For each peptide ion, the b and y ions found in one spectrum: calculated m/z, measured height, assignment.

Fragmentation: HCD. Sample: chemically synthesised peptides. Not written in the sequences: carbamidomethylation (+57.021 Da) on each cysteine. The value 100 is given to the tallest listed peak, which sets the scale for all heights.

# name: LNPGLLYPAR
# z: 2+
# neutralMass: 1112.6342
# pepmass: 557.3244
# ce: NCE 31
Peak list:
443.761 (100) y8++; 886.515 (88) y8+;
506.272 (53) y4+; 619.356 (51) y5+;
789.462 (42) y7+; 343.209 (27) y3+;
228.134 (25) b2+; 732.440 (20) y6+;
175.119 (5) y1+; 382.208 (3) b4+;
495.293 (2) b5+; 500.782 (1) y9++
//

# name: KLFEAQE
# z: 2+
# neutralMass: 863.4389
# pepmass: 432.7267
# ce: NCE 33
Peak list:
148.060 (100) y1+; 589.334 (55) b5+;
518.297 (44) b4+; 389.255 (26) b3+;
242.186 (22) b2+; 717.393 (19) b6+;
276.119 (10) y2+
//

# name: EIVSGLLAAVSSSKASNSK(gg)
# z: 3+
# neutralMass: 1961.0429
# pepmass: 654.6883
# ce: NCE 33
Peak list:
1009.491 (100) y9+; 243.134 (52) b2+;
1108.559 (48) y10+; 1179.596 (41) y11+;
1250.634 (38) y12+; 922.459 (35) y8+;
261.156 (33) y1+; 348.188 (23) y2+;
835.427 (17) y7+; 625.820 (14) y12++;
682.362 (14) y13++; 810.931 (14) y16++;
620.300 (12) y5+; 748.395 (10) y6+;
1363.718 (10) y13+; 554.783 (7) y10++;
342.202 (6) b3+; 462.231 (6) y3+;
505.249 (6) y9++; 549.263 (6) y4+;
767.415 (6) y15++; 860.465 (6) y17++;
599.340 (4) b6+; 783.461 (4) b8+
//

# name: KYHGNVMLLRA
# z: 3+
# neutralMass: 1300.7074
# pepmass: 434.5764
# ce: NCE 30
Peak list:
472.324 (100) y4+; 603.365 (64) y5+;
359.240 (36) y3+; 350.182 (18) b6++;
699.357 (17) b6+; 300.648 (13) b5++;
600.289 (12) b5+; 415.703 (7) b7++;
702.433 (7) y6+; 429.224 (5) b3+;
246.156 (4) y2+; 505.782 (4) y9++;
302.186 (3) y5++; 587.313 (3) y10++;
830.398 (3) b7+; 873.497 (3) y8+;
215.116 (2) b3++; 236.666 (2) y4++;
486.246 (2) b4+; 243.627 (1) b4++
//

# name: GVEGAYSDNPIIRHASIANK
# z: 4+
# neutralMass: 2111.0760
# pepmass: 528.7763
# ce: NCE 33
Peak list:
768.418 (100) y14++; 610.367 (75) y11++;
157.097 (48) b2+; 667.389 (42) y12++;
724.902 (37) y13++; 849.950 (30) y15++;
147.113 (28) y1+; 261.156 (22) y2+;
332.193 (21) y3+; 505.299 (18) y9++;
566.969 (15) y15+++; 407.247 (13) y11+++;
532.309 (13) y5+; 603.346 (13) y6+;
445.277 (10) y4+; 561.841 (9) y10++;
286.140 (8) b3+; 740.405 (7) y7+;
448.757 (6) y8++; 512.615 (6) y14+++;
885.468 (6) y16++; 896.506 (6) y8+;
1009.590 (5) y9+; 1219.727 (3) y11+;
609.655 (2) y17+++
//

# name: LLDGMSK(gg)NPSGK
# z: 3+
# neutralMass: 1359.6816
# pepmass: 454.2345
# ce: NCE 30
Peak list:
388.219 (100) y4+; 831.432 (61) y7+;
502.262 (54) y5+; 204.134 (32) y2+;
227.175 (30) b2+; 147.113 (24) y1+;
291.166 (24) y3+; 416.220 (24) y7++;
744.400 (24) y6+; 567.764 (23) y10++;
510.251 (19) y9++; 624.306 (19) y11++;
481.740 (16) y8++; 1019.494 (11) y9+;
342.202 (6) b3+; 962.472 (6) y8+;
194.613 (4) y4++; 859.434 (4) b7+;
1134.521 (4) y10+; 372.704 (3) y6++
//

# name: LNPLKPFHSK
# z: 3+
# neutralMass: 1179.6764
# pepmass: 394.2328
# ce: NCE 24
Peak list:
477.282 (100) y8++; 615.325 (31) y5+;
228.134 (22) b2+; 743.420 (15) y6+;
534.303 (14) y9++; 856.504 (5) y7+;
147.113 (4) y1+; 234.145 (4) y2+;
308.166 (4) y5++; 372.214 (4) y6++;
371.204 (3) y3+; 325.187 (2) b3+;
428.756 (2) y7++; 518.272 (2) y4+;
517.793 (1) b9++
//

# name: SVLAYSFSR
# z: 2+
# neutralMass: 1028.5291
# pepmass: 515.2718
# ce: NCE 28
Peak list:
843.436 (100) y7+; 730.352 (85) y6+;
659.315 (80) y5+; 187.108 (48) b2+;
496.251 (29) y4+; 300.192 (25) b3+;
371.229 (8) b4+; 422.222 (7) y7++;
409.219 (6) y3+; 330.161 (5) y5++;
175.119 (3) y1+; 262.151 (2) y2+
//